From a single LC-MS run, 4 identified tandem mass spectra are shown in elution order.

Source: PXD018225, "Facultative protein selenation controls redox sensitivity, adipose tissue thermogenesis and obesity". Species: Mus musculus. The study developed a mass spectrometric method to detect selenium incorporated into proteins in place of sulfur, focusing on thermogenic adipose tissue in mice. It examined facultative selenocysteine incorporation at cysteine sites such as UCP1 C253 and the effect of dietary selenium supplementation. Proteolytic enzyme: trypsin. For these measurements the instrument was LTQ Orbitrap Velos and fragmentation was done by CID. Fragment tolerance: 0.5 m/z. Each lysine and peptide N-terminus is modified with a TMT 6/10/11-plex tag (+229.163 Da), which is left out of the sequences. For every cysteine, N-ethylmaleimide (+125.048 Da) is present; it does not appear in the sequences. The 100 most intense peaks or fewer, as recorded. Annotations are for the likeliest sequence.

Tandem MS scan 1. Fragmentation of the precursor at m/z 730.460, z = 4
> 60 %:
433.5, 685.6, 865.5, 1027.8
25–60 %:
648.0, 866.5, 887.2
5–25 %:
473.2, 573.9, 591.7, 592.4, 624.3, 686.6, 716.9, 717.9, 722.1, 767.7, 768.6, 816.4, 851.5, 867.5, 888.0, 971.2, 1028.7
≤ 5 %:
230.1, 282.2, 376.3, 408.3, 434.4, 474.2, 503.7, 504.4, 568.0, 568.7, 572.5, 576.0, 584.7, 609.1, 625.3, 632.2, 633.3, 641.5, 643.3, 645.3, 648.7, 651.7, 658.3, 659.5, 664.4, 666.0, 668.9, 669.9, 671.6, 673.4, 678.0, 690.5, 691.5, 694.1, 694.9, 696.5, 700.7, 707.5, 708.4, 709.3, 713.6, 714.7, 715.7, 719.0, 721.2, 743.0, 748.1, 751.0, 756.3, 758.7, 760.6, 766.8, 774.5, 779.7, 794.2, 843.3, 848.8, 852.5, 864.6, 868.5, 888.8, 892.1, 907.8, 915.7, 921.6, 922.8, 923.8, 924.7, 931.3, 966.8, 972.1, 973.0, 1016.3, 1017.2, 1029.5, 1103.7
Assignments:
y1 +K	376.3
y2 +P	473.2
y3 +V	572.5
y6 +PPV	865.5
y6 2+	433.5
y9 2+ +PAL	573.9
b11 2+	767.7
b12 2+ +P	816.4
b13 2+ +A	851.5
b14 2+ +A	887.2
b16 2+ +PA	971.2
b17 2+ +L	1027.8
y2 isotope	474.2
y6 isotope	866.5
Hits:
1. LKAEPAAPPVTPAAPALPPVVPK: very strong
Modifications: only the fixed ones | Formula: C130[13C]12H235N28[15N]3O33 | Backbone bonds with an ion: 9 of 22 | Observed mass: 2917.811 Da

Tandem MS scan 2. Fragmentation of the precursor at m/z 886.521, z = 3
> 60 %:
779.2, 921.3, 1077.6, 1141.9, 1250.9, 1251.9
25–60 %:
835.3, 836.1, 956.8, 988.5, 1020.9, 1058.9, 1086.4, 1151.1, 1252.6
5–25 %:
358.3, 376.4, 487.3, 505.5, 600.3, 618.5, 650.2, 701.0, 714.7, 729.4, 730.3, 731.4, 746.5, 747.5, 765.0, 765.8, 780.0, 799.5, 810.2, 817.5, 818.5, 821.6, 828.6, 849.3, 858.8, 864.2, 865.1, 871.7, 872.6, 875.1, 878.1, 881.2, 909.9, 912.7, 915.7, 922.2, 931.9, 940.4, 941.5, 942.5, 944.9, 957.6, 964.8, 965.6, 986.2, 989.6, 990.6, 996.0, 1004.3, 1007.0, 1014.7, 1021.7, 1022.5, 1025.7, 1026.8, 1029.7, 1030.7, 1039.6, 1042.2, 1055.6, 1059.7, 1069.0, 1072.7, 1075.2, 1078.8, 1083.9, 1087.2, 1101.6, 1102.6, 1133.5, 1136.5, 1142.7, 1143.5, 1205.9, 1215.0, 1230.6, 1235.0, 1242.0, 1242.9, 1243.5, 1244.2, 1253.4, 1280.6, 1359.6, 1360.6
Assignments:
y1 +K	376.4
y2 +E	505.5
y3 +L	618.5
y4 +Q	746.5
y5 +A	817.5
y7 +GN	988.5
y8 +I	1101.6
y9 +E	1230.6
y10 +E	1359.6
y12 2+ +LK	915.7
y14 2+ +EV	1029.7
y15 2+ +I	1086.4
y16 2+ +E	1151.1
b3 +QEI	600.3
b5 +EV	828.6
b6 +L	941.5
b7 2+ +K	650.2
b8 2+ +E	714.7
b9 2+ +E	779.2
b10 2+ +I	835.3
b11 2+ +G	864.2
b12 2+ +N	921.3
b13 2+ +A	956.8
b14 2+ +Q	1020.9
b15 2+ +L	1077.6
b16 2+ +E	1141.9
y5-H2O	799.5
b1 or y1-H2O	358.3
b2 or y2-H2O	487.3
b4 or y4-NH3	729.4
y7 isotope	989.6
y8 isotope	1102.6
Hits:
1. QEIEVLKEEIGNAQLEK: very strong
Modifications: only the fixed ones | Formula: C109[13C]12H204N25[15N]3O37 | Backbone bonds with an ion: 15 of 16 | Observed mass: 2656.541 Da

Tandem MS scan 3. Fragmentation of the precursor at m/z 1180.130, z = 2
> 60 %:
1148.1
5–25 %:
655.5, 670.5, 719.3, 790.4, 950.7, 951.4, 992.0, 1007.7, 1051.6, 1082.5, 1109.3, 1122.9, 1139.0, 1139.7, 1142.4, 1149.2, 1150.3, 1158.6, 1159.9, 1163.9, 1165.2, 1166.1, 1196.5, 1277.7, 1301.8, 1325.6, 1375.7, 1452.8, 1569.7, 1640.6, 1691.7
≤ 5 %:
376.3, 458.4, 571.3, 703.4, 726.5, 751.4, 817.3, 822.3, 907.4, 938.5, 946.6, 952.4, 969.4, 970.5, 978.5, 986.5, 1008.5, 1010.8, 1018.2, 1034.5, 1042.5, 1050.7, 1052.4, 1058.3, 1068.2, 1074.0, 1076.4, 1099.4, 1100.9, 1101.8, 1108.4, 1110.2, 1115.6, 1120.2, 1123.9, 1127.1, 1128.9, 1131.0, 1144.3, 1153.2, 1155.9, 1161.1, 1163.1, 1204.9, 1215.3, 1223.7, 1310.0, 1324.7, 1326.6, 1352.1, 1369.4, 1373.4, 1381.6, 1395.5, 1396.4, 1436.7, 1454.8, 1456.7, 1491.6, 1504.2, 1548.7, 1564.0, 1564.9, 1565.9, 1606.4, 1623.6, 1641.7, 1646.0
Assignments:
y1 +K	376.3
y4 +PVM[+15.9949]	719.3
y5 +A	790.4
y7 +MI	1034.5
y9 +NE	1277.7
b6	822.3
b7 +F	969.4
b8 +L	1082.5
b9 +N	1196.5
b10 +E	1325.6
b11 +M	1456.7
b12 +I	1569.7
b13 +A	1640.6
b5-H2O	703.4
b7-H2O	951.4
b7-H2O isotope	952.4
b7 isotope	970.5
b10 isotope	1326.6
b13 isotope	1641.7
Hits:
1. AGFSETFLNEMIAPVM[+15.9949]K: very strong
Modifications: oxidation on M16 | Formula: C101[13C]8H173N21[15N]2O30S2 | Backbone bonds with an ion: 9 of 16 | Observed mass: 2358.245 Da

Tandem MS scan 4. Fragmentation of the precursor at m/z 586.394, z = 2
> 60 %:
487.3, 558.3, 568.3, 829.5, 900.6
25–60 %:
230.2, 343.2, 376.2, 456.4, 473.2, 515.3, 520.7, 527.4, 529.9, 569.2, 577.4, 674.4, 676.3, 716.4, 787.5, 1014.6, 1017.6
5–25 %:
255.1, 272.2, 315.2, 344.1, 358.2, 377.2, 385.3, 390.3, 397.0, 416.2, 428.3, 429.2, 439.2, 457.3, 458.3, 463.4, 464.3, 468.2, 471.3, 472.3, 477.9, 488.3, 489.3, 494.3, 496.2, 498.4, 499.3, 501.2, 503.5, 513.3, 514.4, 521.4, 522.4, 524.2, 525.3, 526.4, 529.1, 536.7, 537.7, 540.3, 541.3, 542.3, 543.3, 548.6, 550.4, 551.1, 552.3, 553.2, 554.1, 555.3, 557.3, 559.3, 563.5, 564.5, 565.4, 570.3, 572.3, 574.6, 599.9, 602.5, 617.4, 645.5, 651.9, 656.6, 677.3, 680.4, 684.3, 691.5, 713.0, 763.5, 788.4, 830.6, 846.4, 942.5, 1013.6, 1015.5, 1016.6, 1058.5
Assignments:
y2 +PR	272.2
y3 +L	385.3
y4 +L	498.4
y5 +F	645.5
y6 +A	716.4
y7 +L	829.5
b1 +L	343.2
b2 +L	456.4
b3 +A	527.4
b4 +F	674.4
b5 +L	787.5
b6 +L	900.6
a1	315.2
a2	428.3
precursor-H2O 2+	577.4
b5 isotope	788.4
y7 isotope	830.6
Hits:
1. LLAFLLPR: very strong
Modifications: only the fixed ones | Formula: C55[13C]4H99N12[15N]O11 | Backbone bonds with an ion: 6 of 7 | Observed mass: 1170.773 Da